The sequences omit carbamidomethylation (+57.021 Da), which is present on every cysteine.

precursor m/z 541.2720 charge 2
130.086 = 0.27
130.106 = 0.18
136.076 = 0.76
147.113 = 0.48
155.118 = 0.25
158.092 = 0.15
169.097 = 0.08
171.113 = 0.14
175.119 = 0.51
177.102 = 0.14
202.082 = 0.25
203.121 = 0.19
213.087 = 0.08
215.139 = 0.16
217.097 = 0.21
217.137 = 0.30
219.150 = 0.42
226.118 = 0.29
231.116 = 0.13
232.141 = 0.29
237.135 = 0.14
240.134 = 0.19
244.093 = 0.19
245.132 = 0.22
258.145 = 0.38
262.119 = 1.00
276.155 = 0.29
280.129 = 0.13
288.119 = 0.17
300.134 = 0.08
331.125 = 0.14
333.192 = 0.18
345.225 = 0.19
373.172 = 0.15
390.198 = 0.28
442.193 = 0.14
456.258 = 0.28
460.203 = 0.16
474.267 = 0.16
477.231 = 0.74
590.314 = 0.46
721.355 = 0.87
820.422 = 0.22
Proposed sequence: GGFVMLSNEK (secure, 99%)
PTMs: none
Chemical formula: C47H76N12O15S
Calculated mass: 1080.5274 Da
Intensity explained: 56%
Bonds covered: 7 of 9
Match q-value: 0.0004
Protein match: Vitamin K-dependent protein S (PROS1, A0A3Q2HAN3)
Protein's organism: Equus caballus
Observed mass: 1080.529 Da
Order taken from the database: G1-F3
Explained peaks: y1-NH3 at 130.086, y1 at 147.113, int(SN) at 202.082, int(VM-CO) at 203.121, int(ML-CO) at 217.137, int(VM) at 231.116, int(NE) at 244.093, int(ML) at 245.132, y2-H2O at 258.145, b3 at 262.119, y2 at 276.155, int(SNE) at 331.125, y3-NH3 at 373.172, y3 at 390.198, y4-NH3 at 460.203, y4 at 477.231, y5 at 590.314, y6 at 721.355, y7 at 820.422

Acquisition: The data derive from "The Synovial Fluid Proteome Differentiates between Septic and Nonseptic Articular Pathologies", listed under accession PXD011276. Derived from Equus caballus. Conditions of this sample: material: synovial fluid; health: osteochondrosis; extract: ProteoMiner low-abundance protein enrichment, on-bead tryptic digest. The digesting enzyme was trypsin. The measurements were made on Q Exactive.